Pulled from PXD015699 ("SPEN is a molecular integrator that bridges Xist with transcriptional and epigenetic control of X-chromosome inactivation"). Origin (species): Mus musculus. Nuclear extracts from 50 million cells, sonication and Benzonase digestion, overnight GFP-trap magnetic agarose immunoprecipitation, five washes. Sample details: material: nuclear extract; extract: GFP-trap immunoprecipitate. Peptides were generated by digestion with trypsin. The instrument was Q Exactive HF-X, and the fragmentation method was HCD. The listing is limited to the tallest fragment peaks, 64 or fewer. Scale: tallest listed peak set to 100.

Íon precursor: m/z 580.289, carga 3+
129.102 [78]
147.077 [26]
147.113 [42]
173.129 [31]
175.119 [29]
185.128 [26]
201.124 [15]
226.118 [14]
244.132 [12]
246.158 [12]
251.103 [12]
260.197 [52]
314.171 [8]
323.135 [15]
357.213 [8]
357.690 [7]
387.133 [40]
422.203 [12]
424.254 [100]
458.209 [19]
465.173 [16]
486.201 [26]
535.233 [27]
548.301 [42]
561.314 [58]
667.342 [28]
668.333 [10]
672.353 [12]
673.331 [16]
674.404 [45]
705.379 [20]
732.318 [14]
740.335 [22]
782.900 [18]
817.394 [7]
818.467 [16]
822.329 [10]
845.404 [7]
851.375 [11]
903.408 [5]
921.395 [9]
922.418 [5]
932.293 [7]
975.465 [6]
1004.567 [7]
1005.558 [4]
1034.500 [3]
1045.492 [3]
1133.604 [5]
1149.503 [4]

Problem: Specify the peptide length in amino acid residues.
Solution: Residues: 16.

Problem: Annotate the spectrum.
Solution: 129.102 (y1-H2O), 147.077 (a2), 147.113 (y1), 260.197 (y2), 357.213 (y3-H2O), 705.379 (y6), 740.335 (b14++), 782.900 (y14++), 818.467 (y7), 822.329 (b8), 921.395 (b9), 1004.567 (y9), 1133.604 (y10), 1149.503 (b11)

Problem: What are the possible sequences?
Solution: SSGMDKESVLDKSDLK
Est. probability: 0.99